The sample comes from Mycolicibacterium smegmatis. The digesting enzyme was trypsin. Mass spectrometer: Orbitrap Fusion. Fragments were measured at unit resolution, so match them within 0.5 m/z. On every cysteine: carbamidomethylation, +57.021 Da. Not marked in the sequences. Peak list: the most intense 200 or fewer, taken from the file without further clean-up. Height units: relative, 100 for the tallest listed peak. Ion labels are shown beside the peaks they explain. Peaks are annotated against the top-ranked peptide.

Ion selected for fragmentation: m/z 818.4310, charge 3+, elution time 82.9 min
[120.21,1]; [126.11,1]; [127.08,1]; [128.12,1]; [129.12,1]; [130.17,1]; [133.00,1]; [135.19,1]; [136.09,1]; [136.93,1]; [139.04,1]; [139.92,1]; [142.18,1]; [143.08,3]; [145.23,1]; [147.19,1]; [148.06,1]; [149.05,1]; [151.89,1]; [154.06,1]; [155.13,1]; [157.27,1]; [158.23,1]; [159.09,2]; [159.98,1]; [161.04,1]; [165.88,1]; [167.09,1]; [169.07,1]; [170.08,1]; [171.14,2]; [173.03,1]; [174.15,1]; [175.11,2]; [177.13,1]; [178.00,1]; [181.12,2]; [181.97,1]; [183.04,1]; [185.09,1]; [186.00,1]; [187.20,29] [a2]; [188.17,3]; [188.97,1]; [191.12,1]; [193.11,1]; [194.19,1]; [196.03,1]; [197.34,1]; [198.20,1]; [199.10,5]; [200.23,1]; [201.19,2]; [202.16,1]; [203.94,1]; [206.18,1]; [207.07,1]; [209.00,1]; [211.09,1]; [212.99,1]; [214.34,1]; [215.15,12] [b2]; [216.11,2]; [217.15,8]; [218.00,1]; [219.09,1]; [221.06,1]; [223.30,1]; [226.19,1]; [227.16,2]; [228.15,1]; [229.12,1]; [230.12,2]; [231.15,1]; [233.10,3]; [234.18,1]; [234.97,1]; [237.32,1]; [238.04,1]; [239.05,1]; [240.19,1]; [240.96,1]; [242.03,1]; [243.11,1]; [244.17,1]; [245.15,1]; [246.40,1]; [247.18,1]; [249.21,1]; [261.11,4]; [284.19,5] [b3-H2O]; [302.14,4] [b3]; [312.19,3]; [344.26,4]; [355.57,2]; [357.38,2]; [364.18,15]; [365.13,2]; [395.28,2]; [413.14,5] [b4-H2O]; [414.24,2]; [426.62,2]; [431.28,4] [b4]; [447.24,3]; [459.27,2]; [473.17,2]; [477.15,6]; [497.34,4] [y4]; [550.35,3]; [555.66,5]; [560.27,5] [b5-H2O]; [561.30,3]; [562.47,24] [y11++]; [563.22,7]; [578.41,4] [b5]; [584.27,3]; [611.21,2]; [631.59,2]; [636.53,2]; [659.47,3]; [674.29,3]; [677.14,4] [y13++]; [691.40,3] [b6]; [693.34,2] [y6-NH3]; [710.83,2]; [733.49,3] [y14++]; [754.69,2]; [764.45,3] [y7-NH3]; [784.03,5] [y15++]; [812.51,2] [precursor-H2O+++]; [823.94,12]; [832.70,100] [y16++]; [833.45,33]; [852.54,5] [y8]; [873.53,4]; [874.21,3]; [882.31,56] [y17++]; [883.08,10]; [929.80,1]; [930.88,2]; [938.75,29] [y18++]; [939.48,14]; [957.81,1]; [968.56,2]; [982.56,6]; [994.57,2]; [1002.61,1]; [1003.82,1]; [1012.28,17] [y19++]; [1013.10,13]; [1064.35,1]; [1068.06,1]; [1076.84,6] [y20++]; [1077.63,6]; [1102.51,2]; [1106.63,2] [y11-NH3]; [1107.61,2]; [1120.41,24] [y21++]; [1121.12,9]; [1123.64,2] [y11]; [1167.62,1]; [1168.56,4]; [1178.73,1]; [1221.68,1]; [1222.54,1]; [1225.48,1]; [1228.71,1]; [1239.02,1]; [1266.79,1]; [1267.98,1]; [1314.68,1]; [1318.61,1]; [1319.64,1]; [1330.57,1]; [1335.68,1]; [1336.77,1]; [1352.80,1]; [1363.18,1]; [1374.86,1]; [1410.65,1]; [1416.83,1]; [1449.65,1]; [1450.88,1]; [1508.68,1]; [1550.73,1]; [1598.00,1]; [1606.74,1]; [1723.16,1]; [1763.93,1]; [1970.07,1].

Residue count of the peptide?
Peptide length = 23 residues.

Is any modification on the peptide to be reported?
No, none.

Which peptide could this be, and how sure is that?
{"TLSEFIVPTINDAAEAAGRPQPR": 0.99}

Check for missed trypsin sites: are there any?
No, none.

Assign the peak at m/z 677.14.
The identity of the m/z 677.14 peak is y13++: the last 13 residues (NDAAEAAGRPQPR), charge 2+.

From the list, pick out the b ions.
b2, b3, b4, b5 and b6.

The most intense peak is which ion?
The peak at m/z 832.70 is y16++: the last 16 residues (PTINDAAEAAGRPQPR), charge 2+.